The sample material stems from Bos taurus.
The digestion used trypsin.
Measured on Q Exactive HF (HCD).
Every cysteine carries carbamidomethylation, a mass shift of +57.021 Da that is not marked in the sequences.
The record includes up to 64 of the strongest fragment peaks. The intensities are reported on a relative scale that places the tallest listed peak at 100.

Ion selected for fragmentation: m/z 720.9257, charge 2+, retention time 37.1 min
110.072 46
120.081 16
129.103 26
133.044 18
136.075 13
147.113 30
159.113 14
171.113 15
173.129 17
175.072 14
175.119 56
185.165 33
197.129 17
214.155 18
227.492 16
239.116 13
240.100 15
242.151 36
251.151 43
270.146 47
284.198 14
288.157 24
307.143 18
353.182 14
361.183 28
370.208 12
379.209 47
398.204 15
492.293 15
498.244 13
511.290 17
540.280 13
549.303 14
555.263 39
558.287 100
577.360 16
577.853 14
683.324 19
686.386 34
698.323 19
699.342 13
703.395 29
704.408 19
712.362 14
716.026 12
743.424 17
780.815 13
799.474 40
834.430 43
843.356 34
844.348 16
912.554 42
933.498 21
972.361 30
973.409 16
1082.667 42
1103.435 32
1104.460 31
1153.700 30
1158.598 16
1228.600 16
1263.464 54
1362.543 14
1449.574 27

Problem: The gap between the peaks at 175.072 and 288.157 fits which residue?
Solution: The peaks are 113.085 apart, matching leucine or isoleucine (L/I) with residue mass 113.084.

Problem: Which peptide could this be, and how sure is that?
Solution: SSIAGLLLKPANEK (confidence 99%)

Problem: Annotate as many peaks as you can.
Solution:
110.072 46 ?
120.081 16 ?
129.103 26 y1-H2O
133.044 18 ?
136.075 13 ?
147.113 30 y1
159.113 14 ?
171.113 15 ?
173.129 17 ?
175.072 14 b2
175.119 56 ?
185.165 33 ?
197.129 17 ?
214.155 18 ?
227.492 16 ?
239.116 13 ?
240.100 15 ?
242.151 36 int(IAG)
251.151 43 ?
270.146 47 b3-H2O
284.198 14 int(GLL)
288.157 24 b3
307.143 18 ?
353.182 14 ?
361.183 28 ?
370.208 12 ?
379.209 47 ?
398.204 15 b5-H2O
492.293 15 ?
498.244 13 ?
511.290 17 b6-H2O
540.280 13 y5-H2O
549.303 14 ?
555.263 39 ?
558.287 100 y5
577.360 16 y11++
577.853 14 ?
683.324 19 ?
686.386 34 y6
698.323 19 ?
699.342 13 ?
703.395 29 ?
704.408 19 ?
712.362 14 ?
716.026 12 ?
743.424 17 ?
780.815 13 ?
799.474 40 y7
834.430 43 ?
843.356 34 ?
844.348 16 ?
912.554 42 y8
933.498 21 ?
972.361 30 ?
973.409 16 ?
1082.667 42 y10
1103.435 32 ?
1104.460 31 ?
1153.700 30 y11
1158.598 16 ?
1228.600 16 ?
1263.464 54 ?
1362.543 14 ?
1449.574 27 ?

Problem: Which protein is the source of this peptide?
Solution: Plectin (PLEC, A0A3Q1MRS3), residues 2861 to 2874.

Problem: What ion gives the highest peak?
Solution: m/z 558.287 is identified as y5, representing the last 5 residues (PANEK), charge 1+.

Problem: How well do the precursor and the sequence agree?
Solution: The calculated m/z equals 720.9247; accordingly, the error equals +1.4 ppm.

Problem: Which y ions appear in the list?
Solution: y1, y5, y6, y7, y8, y10 and y11.